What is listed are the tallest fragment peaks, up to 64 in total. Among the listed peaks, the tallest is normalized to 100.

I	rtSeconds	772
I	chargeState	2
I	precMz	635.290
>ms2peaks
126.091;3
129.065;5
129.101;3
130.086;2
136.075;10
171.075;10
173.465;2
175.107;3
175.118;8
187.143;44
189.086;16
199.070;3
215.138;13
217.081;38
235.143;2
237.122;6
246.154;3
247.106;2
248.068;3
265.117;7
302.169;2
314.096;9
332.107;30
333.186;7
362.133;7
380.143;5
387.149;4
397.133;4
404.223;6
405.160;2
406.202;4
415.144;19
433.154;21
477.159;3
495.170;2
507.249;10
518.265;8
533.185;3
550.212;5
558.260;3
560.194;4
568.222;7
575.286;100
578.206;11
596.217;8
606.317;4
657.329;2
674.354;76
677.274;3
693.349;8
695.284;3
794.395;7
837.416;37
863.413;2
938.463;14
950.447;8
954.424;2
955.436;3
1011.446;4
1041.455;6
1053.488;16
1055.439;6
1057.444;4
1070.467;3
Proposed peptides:
1. TDDTYVGNASAR (99%)
Mods: none | Monoisotopic mass: 1268.5633 Da | Matched intensity: 72% | Observed mass: 1268.565 Da | Residues whose order the peaks leave open: T1-D2
Explained peaks:
- immonium Y, 136.08
- y1, 175.12
- a2, 189.09
- b2-H2O, 199.07
- b2, 217.08
- internal TY-CO, 237.12
- y2, 246.15
- internal TY-H2O, 247.11
- internal TY, 265.12
- b3-H2O, 314.10
- b3, 332.11
- y3, 333.19
- internal DTY-H2O, 362.13
- internal DTY, 380.14
- y4, 404.22
- a4, 405.16
- b4-H2O, 415.14
- b4, 433.15
- internal DDTY, 495.17
- y5, 518.27
- y6-NH3, 558.26
- a5, 568.22
- y6, 575.29
- b5-H2O, 578.21
- b5, 596.22
- y7-NH3, 657.33
- y7, 674.35
- b6-H2O, 677.27
- b6, 695.28
- y8, 837.42
- y9, 938.46
- y10, 1053.49

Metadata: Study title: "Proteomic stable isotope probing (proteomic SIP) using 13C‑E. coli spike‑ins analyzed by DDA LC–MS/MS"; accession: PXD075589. Conditions of this sample: organism: mouse gut microbiome with Escherichia coli spike-in; material: feces peptides spiked with E. coli peptides; treatment: 13C-labeled E. coli peptide spike-in; dose: 50 atom% 13C. The enzyme used for digestion was trypsin. Mass spectrometer Orbitrap Fusion, fragmentation HCD.